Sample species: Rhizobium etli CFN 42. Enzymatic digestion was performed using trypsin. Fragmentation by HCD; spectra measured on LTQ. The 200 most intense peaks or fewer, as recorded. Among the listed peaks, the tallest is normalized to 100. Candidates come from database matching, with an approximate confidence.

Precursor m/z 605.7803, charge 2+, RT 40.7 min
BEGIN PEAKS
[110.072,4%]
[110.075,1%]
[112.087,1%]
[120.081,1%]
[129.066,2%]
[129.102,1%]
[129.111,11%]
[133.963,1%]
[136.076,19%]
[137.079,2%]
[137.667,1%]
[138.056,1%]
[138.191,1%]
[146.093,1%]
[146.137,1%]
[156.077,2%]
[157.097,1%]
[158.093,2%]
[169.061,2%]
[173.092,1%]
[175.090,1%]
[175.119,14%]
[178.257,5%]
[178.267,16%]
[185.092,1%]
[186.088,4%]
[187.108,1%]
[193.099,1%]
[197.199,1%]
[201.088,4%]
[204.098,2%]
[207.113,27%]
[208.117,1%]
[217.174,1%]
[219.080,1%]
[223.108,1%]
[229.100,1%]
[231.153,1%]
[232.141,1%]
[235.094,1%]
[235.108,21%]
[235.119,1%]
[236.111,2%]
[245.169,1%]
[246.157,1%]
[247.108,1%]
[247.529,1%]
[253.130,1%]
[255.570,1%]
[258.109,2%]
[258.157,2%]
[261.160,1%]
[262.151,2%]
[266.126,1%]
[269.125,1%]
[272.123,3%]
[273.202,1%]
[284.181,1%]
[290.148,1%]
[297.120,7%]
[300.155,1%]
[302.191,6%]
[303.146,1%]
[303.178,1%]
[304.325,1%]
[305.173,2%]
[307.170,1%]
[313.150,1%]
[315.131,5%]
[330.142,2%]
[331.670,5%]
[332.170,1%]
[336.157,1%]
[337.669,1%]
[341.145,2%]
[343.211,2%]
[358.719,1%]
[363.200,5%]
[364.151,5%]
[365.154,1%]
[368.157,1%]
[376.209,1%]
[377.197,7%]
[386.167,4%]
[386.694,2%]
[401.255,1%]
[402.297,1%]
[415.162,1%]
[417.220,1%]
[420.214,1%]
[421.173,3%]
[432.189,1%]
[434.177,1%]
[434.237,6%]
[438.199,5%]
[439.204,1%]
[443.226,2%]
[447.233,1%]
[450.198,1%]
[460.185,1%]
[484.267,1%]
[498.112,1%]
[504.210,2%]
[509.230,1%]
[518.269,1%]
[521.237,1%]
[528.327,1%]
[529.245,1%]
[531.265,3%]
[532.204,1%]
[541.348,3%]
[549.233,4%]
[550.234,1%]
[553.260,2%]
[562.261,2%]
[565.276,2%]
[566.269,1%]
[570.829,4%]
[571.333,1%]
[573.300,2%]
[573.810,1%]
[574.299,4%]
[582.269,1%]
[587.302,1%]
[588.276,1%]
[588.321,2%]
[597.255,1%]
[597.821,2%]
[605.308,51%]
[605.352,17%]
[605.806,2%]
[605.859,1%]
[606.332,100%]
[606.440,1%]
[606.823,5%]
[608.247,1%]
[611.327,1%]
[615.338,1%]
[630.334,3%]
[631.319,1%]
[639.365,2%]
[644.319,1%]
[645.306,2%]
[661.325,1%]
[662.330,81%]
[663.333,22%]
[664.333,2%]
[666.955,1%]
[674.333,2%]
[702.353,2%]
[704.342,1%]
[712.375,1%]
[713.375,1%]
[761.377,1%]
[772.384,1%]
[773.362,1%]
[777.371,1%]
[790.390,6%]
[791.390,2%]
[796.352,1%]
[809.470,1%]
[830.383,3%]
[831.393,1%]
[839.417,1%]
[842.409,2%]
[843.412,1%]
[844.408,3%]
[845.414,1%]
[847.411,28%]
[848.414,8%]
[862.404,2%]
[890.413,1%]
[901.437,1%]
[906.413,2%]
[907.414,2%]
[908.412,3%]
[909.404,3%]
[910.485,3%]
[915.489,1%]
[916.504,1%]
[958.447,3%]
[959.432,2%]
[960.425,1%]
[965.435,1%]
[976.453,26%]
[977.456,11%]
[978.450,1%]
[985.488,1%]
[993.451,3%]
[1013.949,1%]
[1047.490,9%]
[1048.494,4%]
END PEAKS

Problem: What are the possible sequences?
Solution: YAEGQPMATSR - firm

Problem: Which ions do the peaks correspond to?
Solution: {"662.330": "y6", "847.411": "y8", "207.113": "a2", "976.453": "y9", "663.333": "y6 isotope", "235.108": "b2", "136.076": "Y immonium", "175.119": "y1", "977.456": "y9 isotope", "1047.490": "y10", "848.414": "y8 isotope", "297.120": "int(EGQ-H2O)", "434.237": "y4", "790.390": "y7", "364.151": "b3", "315.131": "int(EGQ)", "363.200": "y3", "331.670": "y6²⁺", "549.233": "b5", "386.167": "int(AEGQ)", "201.088": "int(AE)", "186.088": "int(GQ)", "1048.494": "y10 isotope", "958.447": "y9-H2O", "830.383": "y8-NH3", "421.173": "b4", "959.432": "y9-NH3", "262.151": "y2", "664.333": "y6 2nd isotope", "565.276": "y5", "645.306": "y6-NH3", "386.694": "y7-H2O²⁺", "137.079": "Y immonium isotope", "791.390": "y7 isotope", "236.111": "b2 isotope", "258.109": "int(AEG)", "158.093": "y1-NH3", "336.157": "a3", "773.362": "y7-NH3", "831.393": "y8-NH3 isotope", "173.092": "int(AT)", "644.319": "y6-H2O", "550.234": "b5 isotope", "332.170": "y6²⁺ isotope", "521.237": "a5", "532.204": "b5-NH3", "208.117": "a2 isotope", "365.154": "b3 isotope", "229.100": "int(PM)", "772.384": "y7-H2O", "112.087": "R-NH3 immonium"}

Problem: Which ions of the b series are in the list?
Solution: b2, b3, b4 and b5.

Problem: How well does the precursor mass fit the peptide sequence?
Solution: A theoretical m/z of 605.7797 puts the error at +1.0 ppm.

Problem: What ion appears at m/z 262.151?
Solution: The ion at m/z 262.151 is y2, corresponding to the last 2 residues (SR), charge 1+.

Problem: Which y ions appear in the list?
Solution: y1, y2, y3, y4, y5, y6, y7, y8, y9 and y10.